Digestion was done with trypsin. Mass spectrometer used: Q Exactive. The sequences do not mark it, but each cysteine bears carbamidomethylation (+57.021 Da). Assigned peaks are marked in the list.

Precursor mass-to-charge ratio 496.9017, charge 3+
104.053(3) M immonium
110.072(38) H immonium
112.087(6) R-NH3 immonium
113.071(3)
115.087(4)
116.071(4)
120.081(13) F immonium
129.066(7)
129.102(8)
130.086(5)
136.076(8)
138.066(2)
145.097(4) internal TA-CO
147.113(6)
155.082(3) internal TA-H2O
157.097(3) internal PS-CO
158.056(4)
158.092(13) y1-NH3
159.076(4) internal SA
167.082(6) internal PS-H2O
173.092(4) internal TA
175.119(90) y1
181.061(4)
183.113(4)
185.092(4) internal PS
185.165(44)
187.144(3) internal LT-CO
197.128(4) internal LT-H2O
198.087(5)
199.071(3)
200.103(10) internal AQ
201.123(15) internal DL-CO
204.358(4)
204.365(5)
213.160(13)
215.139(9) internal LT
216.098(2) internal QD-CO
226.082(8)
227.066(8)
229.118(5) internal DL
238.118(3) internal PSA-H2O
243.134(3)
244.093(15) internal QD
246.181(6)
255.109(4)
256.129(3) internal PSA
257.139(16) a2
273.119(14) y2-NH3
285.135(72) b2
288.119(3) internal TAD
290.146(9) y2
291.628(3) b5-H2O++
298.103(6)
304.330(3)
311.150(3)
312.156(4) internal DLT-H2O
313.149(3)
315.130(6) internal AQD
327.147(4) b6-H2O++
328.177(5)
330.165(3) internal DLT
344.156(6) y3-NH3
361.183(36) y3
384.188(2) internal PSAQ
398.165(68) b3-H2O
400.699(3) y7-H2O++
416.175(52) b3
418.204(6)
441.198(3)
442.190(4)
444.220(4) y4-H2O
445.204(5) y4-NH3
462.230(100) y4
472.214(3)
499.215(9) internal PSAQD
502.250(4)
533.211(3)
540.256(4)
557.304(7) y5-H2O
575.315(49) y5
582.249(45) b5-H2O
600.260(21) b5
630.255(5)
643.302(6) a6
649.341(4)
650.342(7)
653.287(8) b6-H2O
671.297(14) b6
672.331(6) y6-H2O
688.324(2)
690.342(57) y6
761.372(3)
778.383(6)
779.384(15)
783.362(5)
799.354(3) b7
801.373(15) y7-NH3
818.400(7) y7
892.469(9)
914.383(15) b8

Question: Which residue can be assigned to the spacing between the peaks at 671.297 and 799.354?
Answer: The gap comes to 128.057. The residue that fits is glutamine (Q), residue mass 128.059.

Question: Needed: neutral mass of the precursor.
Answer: In daltons, 1487.683, from (m/z − 1.00728) × 3.

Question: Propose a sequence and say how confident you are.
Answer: HFMPSAQDLTADR, probability 99%

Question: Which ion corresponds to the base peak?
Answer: At m/z 462.230: y4, corresponding to the last 4 residues (TADR), charge 1+.

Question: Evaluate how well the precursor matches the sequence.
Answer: The calculated m/z comes out at 496.9015, for an error of +0.4 ppm.